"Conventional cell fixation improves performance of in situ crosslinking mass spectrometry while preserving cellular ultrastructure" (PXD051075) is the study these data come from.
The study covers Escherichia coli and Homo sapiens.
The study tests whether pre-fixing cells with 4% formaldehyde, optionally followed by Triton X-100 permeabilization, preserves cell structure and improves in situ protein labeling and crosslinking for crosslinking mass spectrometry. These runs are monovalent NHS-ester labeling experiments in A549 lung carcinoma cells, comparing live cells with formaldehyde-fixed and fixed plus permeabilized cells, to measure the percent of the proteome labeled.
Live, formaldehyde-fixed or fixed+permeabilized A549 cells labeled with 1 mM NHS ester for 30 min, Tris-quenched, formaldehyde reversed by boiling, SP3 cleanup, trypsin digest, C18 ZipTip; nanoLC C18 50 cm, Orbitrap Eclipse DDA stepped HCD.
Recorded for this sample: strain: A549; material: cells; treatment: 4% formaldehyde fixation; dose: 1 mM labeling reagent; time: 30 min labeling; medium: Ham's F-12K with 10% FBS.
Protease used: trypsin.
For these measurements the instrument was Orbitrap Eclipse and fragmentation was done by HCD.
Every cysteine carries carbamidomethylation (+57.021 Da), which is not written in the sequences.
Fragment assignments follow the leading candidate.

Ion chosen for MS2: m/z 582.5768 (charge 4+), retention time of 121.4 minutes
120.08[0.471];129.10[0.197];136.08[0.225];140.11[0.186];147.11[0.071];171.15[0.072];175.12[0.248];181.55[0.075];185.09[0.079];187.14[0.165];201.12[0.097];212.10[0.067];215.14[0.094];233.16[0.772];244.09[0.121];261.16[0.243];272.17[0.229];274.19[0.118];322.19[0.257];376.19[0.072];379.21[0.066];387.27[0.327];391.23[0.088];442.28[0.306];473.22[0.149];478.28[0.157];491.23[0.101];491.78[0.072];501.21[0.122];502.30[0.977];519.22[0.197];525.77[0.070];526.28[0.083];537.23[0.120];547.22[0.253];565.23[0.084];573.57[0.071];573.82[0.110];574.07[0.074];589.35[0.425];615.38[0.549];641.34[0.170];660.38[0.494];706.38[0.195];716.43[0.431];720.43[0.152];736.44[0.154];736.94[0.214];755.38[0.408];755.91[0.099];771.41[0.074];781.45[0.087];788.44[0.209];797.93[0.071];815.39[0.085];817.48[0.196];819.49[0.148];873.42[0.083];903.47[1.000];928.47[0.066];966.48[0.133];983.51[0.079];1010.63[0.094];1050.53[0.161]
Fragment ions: [(175.12, "y1 +R"), (274.19, "y2 +V"), (387.27, "y3 +I"), (502.30, "y4 +D"), (615.38, "y5 +L"), (716.43, "y6 +T"), (817.48, "y7 +T"), (322.19, "b2 +K[Propionyl]H"), (379.21, "b3 +G"), (478.28, "b4 +V"), (641.34, "b5 +Y"), (755.38, "b6 +N"), (966.48, "b8 +PN"), (706.38, "b12++"), (755.91, "b13++ +V"), (797.93, "b14-NH3++"), (120.08, "imm. F"), (136.08, "imm. Y")]
Peptide matches:
1. K[Propionyl]HGVYNPNKIFGVTTLDIVR [85%]
Modifications: propionylation on K1
Intensity explained: 39%
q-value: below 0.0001
Species: Homo sapiens
Residues whose order the peaks leave open: K1-H2, P7-N8, K9-G12